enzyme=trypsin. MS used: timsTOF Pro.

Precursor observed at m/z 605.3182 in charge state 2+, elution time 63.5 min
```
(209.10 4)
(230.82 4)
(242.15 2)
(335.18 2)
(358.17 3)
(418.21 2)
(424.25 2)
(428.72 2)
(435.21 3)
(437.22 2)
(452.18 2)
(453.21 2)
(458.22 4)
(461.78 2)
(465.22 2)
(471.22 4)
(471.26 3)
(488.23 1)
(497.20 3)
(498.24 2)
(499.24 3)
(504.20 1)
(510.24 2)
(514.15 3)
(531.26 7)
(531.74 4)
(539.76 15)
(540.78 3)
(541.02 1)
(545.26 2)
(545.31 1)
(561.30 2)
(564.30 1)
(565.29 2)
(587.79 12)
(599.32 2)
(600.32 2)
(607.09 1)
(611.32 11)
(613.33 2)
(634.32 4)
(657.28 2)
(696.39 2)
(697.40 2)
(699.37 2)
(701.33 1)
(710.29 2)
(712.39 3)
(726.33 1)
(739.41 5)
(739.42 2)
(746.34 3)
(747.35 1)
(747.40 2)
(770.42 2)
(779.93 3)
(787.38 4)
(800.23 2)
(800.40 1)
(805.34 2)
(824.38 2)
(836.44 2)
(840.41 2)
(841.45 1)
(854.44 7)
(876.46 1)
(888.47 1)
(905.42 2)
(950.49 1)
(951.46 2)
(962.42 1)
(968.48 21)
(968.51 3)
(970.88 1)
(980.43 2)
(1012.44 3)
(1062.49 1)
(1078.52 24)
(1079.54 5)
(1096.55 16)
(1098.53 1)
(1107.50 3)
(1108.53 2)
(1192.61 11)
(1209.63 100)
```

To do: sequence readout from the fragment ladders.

The precursor ion (m/z 605.3182, charge 2+) has a neutral mass of 1208.622 Da.

y fragments, read from the C-terminus, starting with one water and one proton (19.018):
y ion 335.18: +316.16 = an unresolved gap
y ion 498.24: +163.06 = Y
y ion 611.32: +113.08 = L/I
y ion 739.42: +128.10 = K
y ion 854.44: +115.02 = D
y ion 968.48: +114.04 = N
y ion 1096.55: +128.07 = Q
Last y ion to whole peptide (MH+): 113.08 = L/I

b ions in order from the N-terminus, measured from a proton (1.007):
b2 242.15: +241.14 = a gap, perhaps L/I + Q
b4 471.22: +229.07 = a gap, perhaps D + N
b5 599.32: +128.10 = K
b6 712.39: +113.07 = L/I

These singly charged ions give only part of the sequence: LQNDKLY{316.16}. L = Leu or Ile.

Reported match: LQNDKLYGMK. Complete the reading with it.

GMK accounts for the 316.16 gap (calc. 316.157).
Whole peptide: calculated 1208.622 Da, measured 1208.622.

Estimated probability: 99%
Interpreted peaks: {"precursor": 1209.63, "y9-H2O": 1078.52, "y8": 968.48, "y9": 1096.55, "y9-H2O 2+": 539.76, "y5": 611.32, "y7": 854.44, "y9-NH3": 1079.54, "b8-NH3 2+": 458.22, "b4": 471.22, "int. NDKL": 471.26, "b6": 712.39, "int. NDK": 358.17, "y7-H2O": 836.44, "b2": 242.15, "y3": 335.18, "b5": 599.32, "int. LYGM": 465.22, "y6": 739.42, "b4-H2O": 453.21, "y4": 498.24, "y8-NH3": 951.46, "y8-H2O": 950.49}